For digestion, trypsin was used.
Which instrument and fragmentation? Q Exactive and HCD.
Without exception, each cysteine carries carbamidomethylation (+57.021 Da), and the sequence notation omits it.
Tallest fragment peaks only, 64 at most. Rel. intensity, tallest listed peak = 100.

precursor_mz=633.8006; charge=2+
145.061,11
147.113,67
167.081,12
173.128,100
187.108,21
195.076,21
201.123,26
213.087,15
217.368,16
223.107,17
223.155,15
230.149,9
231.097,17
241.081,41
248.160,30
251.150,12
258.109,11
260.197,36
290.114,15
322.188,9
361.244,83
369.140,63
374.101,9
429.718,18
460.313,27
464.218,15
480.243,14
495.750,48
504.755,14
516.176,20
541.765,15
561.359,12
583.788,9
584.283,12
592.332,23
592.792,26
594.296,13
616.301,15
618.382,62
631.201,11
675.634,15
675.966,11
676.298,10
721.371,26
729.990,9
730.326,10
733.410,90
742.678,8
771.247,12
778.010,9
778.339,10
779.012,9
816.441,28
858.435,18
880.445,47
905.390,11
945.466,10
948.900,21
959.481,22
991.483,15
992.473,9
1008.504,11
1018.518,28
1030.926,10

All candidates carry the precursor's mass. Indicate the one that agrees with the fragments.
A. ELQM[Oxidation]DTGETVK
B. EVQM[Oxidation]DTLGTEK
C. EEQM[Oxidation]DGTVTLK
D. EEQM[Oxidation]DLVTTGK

C; EEQM[Oxidation]DGTVTLK.

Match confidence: very strong, 99%
Peak assignments:
mz,ion
147.113,y1
173.128,internal-TV-CO
201.123,internal-TV
231.097,a2
241.081,b2-H2O
258.109,internal-EQ
260.197,y2
361.244,y3
369.140,b3-H2O
460.313,y4
495.750,y9-H2O++
504.755,y9++
516.176,b4-H2O
561.359,y5
618.382,y6
631.201,b5-H2O
733.410,y7
816.441,y8-CH4SO
880.445,y8
991.483,y9-NH3
1008.504,y9